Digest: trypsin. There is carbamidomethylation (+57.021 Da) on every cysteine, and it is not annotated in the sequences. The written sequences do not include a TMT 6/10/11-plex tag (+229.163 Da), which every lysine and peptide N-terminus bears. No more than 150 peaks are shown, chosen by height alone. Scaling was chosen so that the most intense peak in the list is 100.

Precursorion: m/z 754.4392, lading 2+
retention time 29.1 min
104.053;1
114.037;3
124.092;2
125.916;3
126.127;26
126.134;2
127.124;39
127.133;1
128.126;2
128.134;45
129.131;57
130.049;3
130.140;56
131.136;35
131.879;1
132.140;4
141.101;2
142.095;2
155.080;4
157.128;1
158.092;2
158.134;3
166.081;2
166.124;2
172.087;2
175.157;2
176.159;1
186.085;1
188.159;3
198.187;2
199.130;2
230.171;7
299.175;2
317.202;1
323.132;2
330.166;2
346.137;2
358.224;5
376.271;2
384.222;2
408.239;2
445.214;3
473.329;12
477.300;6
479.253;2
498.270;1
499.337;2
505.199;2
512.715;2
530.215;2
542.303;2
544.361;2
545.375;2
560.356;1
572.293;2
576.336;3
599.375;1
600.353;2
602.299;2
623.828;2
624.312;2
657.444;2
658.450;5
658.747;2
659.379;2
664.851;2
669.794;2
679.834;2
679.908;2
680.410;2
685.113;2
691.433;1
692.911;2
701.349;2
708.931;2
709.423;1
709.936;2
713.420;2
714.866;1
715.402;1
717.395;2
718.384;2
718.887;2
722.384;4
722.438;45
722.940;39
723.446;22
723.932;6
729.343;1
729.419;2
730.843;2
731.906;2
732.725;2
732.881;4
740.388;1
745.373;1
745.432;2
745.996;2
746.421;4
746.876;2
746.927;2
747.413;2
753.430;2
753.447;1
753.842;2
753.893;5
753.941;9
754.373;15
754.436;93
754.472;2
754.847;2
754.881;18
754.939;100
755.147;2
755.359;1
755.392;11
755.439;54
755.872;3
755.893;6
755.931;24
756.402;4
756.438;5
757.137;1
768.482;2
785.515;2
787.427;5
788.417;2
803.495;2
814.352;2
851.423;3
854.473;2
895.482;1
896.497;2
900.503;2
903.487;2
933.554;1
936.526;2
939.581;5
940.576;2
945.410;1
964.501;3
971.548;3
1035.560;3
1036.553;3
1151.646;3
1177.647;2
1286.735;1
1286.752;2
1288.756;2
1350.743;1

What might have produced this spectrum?
QFAM[Oxidation]QIAPK (99%)

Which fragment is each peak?
104.05 -> imm M | 126.13 -> tag reporter | 126.13 -> tag reporter | 127.12 -> tag reporter | 127.13 -> tag reporter | 128.13 -> tag reporter | 128.13 -> tag reporter | 129.13 -> tag reporter | 130.14 -> tag reporter | 131.14 -> tag reporter | 132.14 -> tag reporter M+1 | 230.17 -> whole tag | 358.22 -> b1 | 376.27 -> y1 | 473.33 -> y2 | 477.30 -> a2 | 544.36 -> y3 | 576.34 -> b3 | 657.44 -> y4 | 722.44 -> parent-CH4SO 2+ | 722.94 -> parent-CH4SO 2+ M+1 | 723.45 -> parent-CH4SO 2+ M+2 | 745.43 -> parent-H2O 2+ | 754.44 -> parent 2+ | 768.48 -> y5-NH3 | 785.52 -> y5 | 787.43 -> b5-CH4SO | 851.42 -> b5 | 900.50 -> b6-CH4SO | 939.58 -> y7-CH4SO | 964.50 -> b6 | 971.55 -> b7-CH4SO | 1035.56 -> b7